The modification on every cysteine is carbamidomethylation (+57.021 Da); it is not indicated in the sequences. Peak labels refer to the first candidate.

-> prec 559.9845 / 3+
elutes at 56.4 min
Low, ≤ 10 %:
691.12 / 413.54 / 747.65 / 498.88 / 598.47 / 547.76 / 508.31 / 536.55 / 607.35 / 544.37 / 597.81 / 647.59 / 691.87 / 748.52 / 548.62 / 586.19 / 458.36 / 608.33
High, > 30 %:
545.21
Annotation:
508.31	y4
691.12	y13^2
747.65	y14^2 +I
498.88	y14^3
545.21	y10-H2O^2
Hits:
#1 ALISVSDKTGVVDFAR - 0.90
Precursor mass error: +13.1 ppm; Share of listed intensity explained: 82%; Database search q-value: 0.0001; Measured neutral mass: 1676.932 Da; Order not fixed by the main ion series: A1-L2, S4-V12, D13-R16

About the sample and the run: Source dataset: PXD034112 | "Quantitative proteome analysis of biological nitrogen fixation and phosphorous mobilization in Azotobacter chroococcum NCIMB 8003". Sample conditions: organism: Azotobacter chroococcum; strain: NCIMB 8003; material: cells. The sample was digested using trypsin. Peptides were fragmented with CID and the spectra were recorded on Orbitrap Fusion. MS2 resolution: low (0.5 m/z tolerance).